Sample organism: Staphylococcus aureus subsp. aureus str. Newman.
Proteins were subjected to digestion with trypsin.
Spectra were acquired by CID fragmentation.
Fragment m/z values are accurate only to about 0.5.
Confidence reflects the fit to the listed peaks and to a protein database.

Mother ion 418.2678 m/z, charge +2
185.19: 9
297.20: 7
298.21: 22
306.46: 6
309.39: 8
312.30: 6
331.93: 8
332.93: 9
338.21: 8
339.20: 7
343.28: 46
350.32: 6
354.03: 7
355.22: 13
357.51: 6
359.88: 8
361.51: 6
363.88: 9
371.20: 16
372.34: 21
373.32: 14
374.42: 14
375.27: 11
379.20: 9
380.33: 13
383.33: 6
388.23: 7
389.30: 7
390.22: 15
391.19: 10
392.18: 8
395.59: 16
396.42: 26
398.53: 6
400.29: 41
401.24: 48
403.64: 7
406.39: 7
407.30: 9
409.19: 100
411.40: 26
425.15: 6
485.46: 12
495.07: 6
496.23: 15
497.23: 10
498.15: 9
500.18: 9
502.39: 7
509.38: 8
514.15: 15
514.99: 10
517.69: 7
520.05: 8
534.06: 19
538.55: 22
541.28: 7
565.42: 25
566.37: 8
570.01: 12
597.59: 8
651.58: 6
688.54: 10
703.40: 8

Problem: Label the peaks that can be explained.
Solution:
m/z 401.24: y3 +FVK(+8)
m/z 185.19: b2 +IA
m/z 298.21: b3 +L
m/z 383.33: y3-H2O
m/z 409.19: prec-H2O++

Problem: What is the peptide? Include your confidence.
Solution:
* IALHFVK(+8)	90%

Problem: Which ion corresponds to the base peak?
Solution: At m/z 409.19: prec-H2O++, corresponding to the whole peptide after loss of water.